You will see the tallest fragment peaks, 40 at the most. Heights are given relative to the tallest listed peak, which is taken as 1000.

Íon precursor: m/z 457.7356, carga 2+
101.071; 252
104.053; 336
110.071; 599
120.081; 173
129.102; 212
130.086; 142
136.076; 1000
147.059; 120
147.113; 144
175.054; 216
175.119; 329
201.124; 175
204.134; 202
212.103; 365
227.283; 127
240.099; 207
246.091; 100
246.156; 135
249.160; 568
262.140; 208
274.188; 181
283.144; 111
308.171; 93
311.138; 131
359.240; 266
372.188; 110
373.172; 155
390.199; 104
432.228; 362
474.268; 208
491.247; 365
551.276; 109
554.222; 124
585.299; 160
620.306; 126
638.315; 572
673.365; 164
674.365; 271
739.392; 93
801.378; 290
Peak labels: y(1) +K (147.113) | y(2) +D (262.140) | y(3) +Q (390.199) | y(4) +T (491.247) | y(5) +F (638.315) | y(6) +Y (801.378) | y(1)-18 (129.102) | y(1)-17 (130.086) | y(3)-18 (372.188) | y(3)-17 (373.172) | y(5)-18 (620.306) | a(2) (249.160) | int. YF-28 (283.144) | int. YF (311.138) | imm Q (101.071) | imm F (120.081) | imm Y (136.076)
Proposed sequence: IYFTQDK (confidence 99%)
PTMs: none | Monoisotopic mass: 913.4545 Da | Precursor error: +2.3 ppm | Cleavages seen: 6 of 6 | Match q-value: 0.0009 | Measured neutral mass: 913.457 Da

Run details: Enzyme used for proteolysis: trypsin. Fragmentation method: HCD.